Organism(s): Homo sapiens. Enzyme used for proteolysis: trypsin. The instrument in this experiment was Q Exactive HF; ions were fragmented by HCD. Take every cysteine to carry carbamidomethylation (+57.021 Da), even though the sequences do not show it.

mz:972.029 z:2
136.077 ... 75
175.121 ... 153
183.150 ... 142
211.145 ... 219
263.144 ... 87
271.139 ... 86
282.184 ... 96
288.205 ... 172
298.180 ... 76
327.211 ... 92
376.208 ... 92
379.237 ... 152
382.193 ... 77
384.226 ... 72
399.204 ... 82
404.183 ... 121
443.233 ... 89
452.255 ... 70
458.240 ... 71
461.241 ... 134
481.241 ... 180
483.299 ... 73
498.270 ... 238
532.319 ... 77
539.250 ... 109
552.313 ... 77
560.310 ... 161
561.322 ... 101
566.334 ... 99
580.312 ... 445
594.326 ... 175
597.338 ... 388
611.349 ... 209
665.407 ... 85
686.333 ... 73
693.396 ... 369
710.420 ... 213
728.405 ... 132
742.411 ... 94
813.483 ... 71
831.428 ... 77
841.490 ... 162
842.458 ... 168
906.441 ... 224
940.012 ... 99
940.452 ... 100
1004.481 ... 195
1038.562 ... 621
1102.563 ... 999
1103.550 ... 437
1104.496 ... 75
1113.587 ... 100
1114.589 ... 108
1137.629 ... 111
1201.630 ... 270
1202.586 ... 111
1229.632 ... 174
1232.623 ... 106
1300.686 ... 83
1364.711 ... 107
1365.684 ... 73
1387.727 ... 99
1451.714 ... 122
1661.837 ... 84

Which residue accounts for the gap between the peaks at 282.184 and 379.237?
Delta = 97.053; match: proline (P) (residue mass 97.053).

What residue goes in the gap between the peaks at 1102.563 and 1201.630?
The gap amounts to 99.067; the matching residue is valine (V) at residue mass 99.068.

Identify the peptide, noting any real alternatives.
LPAPLSYVPVPM[Oxidation]TGLTDR (secure)

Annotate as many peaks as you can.
136.077 imm. Y | 175.121 y1 | 183.150 a2 | 211.145 b2 | 282.184 b3 | 298.180 PLS internal | 379.237 b4 | 461.241 PLSY internal | 560.310 PLSYV internal | 742.411 b7 | 831.428 y15 2+ | 841.490 b8 | 906.441 y8 | 1038.562 y10-CH4SO | 1102.563 y10 | 1137.629 y11-CH4SO | 1201.630 y11 | 1364.711 y12 | 1387.727 y13-CH4SO | 1451.714 y13 | 1661.837 y15

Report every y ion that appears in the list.
y1, y8, y10, y11, y12, y13 and y15.

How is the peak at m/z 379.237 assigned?
The m/z 379.237 peak is b4, meaning the first 4 residues (LPAP), charge 1+.